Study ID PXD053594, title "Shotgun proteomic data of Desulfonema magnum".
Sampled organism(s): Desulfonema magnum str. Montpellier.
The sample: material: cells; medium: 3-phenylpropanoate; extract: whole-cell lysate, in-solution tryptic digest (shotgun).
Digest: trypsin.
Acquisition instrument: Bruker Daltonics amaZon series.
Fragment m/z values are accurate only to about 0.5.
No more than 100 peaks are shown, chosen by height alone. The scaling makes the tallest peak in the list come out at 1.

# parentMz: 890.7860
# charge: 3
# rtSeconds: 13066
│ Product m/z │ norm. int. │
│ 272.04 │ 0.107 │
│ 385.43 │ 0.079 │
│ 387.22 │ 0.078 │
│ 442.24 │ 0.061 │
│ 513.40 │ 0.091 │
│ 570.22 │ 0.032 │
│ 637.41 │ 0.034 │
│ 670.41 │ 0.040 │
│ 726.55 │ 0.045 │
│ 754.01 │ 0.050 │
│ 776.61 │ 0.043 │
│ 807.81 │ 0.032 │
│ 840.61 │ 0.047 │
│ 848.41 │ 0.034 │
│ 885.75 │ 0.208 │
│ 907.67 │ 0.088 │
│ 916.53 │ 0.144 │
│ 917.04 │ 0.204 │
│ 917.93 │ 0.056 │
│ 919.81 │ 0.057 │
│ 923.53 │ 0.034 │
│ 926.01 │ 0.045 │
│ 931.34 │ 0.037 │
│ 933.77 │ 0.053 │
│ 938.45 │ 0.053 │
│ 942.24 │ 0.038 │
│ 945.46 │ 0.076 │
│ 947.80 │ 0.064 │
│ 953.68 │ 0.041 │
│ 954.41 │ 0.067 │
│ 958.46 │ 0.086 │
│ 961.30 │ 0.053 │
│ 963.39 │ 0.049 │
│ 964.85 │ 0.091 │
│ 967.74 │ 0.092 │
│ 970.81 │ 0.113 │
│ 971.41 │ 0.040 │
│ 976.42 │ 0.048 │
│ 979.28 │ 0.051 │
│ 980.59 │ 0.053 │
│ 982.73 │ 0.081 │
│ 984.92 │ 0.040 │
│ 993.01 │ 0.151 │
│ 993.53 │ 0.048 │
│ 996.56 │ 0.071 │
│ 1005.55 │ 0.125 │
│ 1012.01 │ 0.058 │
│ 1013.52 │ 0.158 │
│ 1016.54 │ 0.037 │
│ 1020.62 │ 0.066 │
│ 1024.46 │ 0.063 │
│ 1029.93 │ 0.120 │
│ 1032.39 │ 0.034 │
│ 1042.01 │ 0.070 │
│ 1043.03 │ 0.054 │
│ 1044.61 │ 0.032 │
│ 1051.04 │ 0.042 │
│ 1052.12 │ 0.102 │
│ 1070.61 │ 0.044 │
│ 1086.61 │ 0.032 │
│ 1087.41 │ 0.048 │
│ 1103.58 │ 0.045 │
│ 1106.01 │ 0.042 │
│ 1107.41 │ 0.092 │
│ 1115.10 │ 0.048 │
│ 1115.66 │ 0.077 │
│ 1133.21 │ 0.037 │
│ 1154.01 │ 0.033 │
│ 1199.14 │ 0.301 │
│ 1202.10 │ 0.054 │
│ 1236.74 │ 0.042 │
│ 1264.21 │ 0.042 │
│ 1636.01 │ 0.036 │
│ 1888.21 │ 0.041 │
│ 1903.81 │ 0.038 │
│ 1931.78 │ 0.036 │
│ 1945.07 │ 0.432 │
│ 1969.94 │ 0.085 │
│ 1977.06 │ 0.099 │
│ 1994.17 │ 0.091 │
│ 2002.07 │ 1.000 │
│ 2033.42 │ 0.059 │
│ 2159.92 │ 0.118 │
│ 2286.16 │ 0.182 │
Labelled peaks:
272.04 → y2
385.43 → y3
442.24 → y4
513.40 → y5
570.22 → y6
726.55 → y8
776.61 → b14-H2O++
907.67 → b16-H2O++
916.53 → b16++
1013.52 → y19++
1016.54 → b9-H2O
1051.04 → b19++
1070.61 → b20-H2O++
1115.10 → b21++
1945.07 → b17
2002.07 → b18
2286.16 → b22
Putative peptide: TVSLDELFEEGYDAVYLGVGAGLPR
How sure: probable, 90%
PTMs: none
Mass error: +5.1 ppm
Matched intensity: 36%
Bonds covered: 9 of 24
Protein: Glutamate synthase (NADPH), homotetrameric (dnm_073720, A0A975BU42)
Location: 222-246
Precursor neutral mass: 2669.336 Da